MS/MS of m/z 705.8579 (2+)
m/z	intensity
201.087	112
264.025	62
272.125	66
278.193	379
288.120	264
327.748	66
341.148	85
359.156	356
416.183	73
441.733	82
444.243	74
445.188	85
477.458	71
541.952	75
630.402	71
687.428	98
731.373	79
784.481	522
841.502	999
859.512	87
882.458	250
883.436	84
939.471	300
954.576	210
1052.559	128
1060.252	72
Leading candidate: SAEALGPGALVS(+79.97)PR(+6.02)
Assignment confidence: near certain, 99%
Modified residues: phosphorylation on S12 and a heavy SILAC label on R14
Calculated mass: 1409.7011 Da
Precursor error: +0.1 ppm
Bonds covered: 6 of 13
Protein: Rho GTPase-activating protein 23 (ARHGAP23, Q9P227)
Location: 361-374
Taxon: Homo sapiens
Residues the ladder does not order: S1-E3, P7-V11, P13-R14
Fragment assignments: 201.09 internal AE, 272.13 internal AEA, 278.19 y2, 288.12 b3, 341.15 b4-H2O, 359.16 b4, 441.73 y8++, 445.19 y3, 630.40 y6-H3PO4, 687.43 y7-H3PO4, 784.48 y8-H3PO4, 841.50 y9-H3PO4, 882.46 y8, 939.47 y9, 954.58 y10-H3PO4, 1052.56 y10

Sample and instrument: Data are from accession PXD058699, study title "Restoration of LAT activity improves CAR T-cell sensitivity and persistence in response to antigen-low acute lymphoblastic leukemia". Species of origin: Homo sapiens. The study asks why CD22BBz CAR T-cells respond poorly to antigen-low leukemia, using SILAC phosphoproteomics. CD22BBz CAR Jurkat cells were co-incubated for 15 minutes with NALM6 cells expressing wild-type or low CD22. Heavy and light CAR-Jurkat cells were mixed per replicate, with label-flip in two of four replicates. Proteolysis: trypsin. Analysis was carried out on Q Exactive HF-X. These are deconvoluted peaks, so an ion of higher charge, the precursor included, can appear at its 1+ m/z.